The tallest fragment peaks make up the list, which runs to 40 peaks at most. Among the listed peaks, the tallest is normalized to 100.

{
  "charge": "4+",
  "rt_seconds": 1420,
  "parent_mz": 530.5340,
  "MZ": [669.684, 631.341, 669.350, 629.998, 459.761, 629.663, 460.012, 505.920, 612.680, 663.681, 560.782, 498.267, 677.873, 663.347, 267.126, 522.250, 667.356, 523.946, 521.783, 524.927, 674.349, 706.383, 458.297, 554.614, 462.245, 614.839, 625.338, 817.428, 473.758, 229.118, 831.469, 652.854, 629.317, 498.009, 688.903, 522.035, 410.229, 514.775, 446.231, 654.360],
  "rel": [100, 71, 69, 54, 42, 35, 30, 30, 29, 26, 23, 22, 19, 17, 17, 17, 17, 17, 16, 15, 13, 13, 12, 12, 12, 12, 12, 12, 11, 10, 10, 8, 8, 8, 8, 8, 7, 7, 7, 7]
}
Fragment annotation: 229.12 [b2]; 410.23 [y10^3+]; 446.23 [b8^2+]; 458.30 [y4]; 462.25 [b12^3+]; 554.61 [b14^3+]; 614.84 [y10^2+]; 629.66 [b16^3+]; 630.00 [b16^3+ M+1]; 663.35 [b17^3+]; 663.68 [b17^3+ M+1]; 669.35 [y17^3+]; 669.68 [y17^3+ M+1]
Assignment: IDAKYGKDIHDKNYPKTL
Match probability: 90%
Theoretical neutral mass: 2118.1110 Da | Intensity explained: 43% | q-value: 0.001 | From protein: Histone H1 (ch1, Q39576) | Taxon: Chlamydomonas reinhardtii | Order not fixed by the main ion series: A3-D8, I9-K12, N13-Y14, P15-K16

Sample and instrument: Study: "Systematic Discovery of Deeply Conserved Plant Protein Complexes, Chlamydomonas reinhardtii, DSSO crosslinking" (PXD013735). The material is from Chlamydomonas reinhardtii. Sample details: run type: fraction series; strain: UTEX 90; material: whole-cell native extract; treatment: DSSO crosslinking (0.5 mM, 1 hour); extract: size exclusion chromatography fraction of native extract; fraction: SEC fraction 15. The protease here was chymotrypsin. Instrument used: Orbitrap Fusion Lumos. Fragmentation used: CID.